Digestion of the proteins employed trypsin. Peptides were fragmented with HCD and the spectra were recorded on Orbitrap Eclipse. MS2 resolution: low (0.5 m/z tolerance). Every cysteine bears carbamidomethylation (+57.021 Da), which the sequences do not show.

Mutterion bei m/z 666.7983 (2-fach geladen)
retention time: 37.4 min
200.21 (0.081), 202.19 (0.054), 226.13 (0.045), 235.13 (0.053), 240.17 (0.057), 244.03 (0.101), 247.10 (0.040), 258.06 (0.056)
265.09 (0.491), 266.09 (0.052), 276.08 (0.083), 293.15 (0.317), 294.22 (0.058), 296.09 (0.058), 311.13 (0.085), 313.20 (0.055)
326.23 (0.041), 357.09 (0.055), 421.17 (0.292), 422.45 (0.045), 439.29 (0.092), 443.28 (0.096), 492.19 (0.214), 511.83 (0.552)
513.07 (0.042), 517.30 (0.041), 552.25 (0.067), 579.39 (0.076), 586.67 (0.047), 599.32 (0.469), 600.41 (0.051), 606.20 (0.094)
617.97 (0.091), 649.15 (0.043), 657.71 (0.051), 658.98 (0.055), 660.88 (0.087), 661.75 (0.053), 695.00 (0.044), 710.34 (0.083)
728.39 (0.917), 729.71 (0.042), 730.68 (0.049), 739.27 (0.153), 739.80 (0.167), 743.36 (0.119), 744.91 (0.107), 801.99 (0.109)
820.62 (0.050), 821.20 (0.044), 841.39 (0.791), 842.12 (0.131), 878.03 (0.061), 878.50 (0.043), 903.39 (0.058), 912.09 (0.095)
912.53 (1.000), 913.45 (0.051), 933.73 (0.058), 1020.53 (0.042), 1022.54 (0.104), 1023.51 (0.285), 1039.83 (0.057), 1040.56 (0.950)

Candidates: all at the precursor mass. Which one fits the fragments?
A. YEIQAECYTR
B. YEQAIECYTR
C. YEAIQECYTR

The peptide is YEQAIECYTR (B). b and y ions matched: 6 for A, 10 for B and 6 for C.

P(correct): 0.99
Peak labels: 439.29 = y(3) | 599.32 = y(4) | 728.39 = y(5) | 841.39 = y(6) | 912.53 = y(7) | 1040.56 = y(8) | 293.15 = b(2) | 421.17 = b(3) | 492.19 = b(4) | 710.34 = y(5)-18 | 1022.54 = y(8)-18 | 1023.51 = y(8)-17 | 511.83 = y(8)-18^2 | 265.09 = a(2) | 276.08 = y(2) or b(2)-17 | 600.41 = y(4) 13C | 913.45 = y(7) 13C